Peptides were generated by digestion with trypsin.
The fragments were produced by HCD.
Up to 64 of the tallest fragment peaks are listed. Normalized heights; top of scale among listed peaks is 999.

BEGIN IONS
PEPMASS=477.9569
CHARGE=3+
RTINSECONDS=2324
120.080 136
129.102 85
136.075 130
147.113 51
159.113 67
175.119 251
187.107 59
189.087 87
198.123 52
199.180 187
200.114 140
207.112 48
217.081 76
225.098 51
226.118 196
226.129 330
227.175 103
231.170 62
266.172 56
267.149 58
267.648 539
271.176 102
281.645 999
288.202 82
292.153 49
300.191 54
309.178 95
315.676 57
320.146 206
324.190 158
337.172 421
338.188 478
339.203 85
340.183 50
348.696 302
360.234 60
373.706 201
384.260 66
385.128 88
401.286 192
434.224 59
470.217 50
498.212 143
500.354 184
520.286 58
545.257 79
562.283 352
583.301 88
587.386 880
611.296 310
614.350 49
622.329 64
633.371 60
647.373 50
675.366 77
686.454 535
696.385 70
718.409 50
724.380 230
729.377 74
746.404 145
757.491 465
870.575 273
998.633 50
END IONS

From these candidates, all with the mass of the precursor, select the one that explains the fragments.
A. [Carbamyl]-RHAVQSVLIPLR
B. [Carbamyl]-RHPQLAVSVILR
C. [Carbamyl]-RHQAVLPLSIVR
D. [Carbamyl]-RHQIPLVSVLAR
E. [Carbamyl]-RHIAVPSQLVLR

The answer is [Carbamyl]-RHPQLAVSVILR, option B. Matches among the b and y ions: 4 for A, 18 for B, 4 for C, 6 for D and 5 for E.

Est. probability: 0.99
Peak assignments:
m/z 159.113: int(VS-CO)
m/z 175.119: y1
m/z 187.107: int(VS)
m/z 198.123: int(PQ-CO)
m/z 199.180: int(IL-CO)
m/z 200.114: b1
m/z 226.118: int(PQ)
m/z 227.175: int(IL)
m/z 271.176: y2-NH3
m/z 281.645: b4(2+)
m/z 288.202: y2
m/z 300.191: int(SVI)
m/z 309.178: a2
m/z 320.146: b2-NH3
m/z 337.172: b2
m/z 338.188: b5(2+)
m/z 339.203: int(PQL)
m/z 373.706: b6(2+)
m/z 384.260: y3-NH3
m/z 401.286: y3
m/z 434.224: b3
m/z 500.354: y4
m/z 545.257: b4-NH3
m/z 562.283: b4
m/z 587.386: y5
m/z 647.373: a5
m/z 675.366: b5
m/z 686.454: y6
m/z 718.409: a6
m/z 729.377: b6-NH3
m/z 746.404: b6
m/z 757.491: y7
m/z 870.575: y8
m/z 998.633: y9